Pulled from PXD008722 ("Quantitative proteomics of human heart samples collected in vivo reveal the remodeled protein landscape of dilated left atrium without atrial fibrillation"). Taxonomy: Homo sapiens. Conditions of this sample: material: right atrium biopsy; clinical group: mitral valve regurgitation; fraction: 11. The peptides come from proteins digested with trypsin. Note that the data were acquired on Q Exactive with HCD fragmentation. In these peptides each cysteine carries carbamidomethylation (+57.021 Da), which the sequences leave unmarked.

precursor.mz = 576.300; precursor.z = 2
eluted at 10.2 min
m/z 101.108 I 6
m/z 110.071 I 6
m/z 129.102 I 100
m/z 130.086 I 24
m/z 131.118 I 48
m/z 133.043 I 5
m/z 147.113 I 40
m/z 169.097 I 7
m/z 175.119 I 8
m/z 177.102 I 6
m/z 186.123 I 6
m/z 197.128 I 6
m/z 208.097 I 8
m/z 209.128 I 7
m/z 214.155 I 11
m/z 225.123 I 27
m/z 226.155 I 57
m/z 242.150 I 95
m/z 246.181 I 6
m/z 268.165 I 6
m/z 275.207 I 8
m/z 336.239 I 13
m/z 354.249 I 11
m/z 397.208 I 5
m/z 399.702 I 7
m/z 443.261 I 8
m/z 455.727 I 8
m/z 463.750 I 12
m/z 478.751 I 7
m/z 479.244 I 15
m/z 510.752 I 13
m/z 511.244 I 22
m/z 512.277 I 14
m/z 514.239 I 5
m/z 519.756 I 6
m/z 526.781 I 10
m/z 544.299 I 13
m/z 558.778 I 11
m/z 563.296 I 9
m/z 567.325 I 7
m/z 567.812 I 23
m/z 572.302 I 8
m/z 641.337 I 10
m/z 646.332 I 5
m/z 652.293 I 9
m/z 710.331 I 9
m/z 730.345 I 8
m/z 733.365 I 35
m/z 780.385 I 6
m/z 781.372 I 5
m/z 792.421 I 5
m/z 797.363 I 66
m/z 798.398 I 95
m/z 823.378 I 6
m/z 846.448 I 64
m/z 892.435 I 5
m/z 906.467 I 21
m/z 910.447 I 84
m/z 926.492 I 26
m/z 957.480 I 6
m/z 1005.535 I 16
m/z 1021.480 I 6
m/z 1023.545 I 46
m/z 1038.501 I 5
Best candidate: LQISM(+15.99)CQKK
Reliability: 99%
Could also be: n/a
Molecular formula: C47H86N14O15S2 | Theoretical neutral mass: 1150.5839 Da | Backbone bonds with an ion: 7 of 8 | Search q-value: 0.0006 | Source protein: Peptidyl-prolyl cis-trans isomerase FKBP5 (FKBP5, Q13451) | Location: 389-397 | Order not fixed by the main ion series: C6-Q7
Peak annotations:
y1 147.11
y2 275.21
y4 563.30
y5 710.33
y6 797.36
y7 910.45
y7^2 455.73
y8 1038.50
y8^2 519.76
b2 242.15
y1-H2O 129.10
y1-NH3 130.09
y5-CH4SO 646.33
y6-CH4SO 733.37
y7-CH4SO 846.45
y7-H2O 892.44
y8-NH3 1021.48
y8-H2O^2 510.75
y8-NH3^2 511.24
b2-NH3 225.12
a2 214.16
precursor-CH4SO^2 544.30
imm K 101.11
imm C(cam) 133.04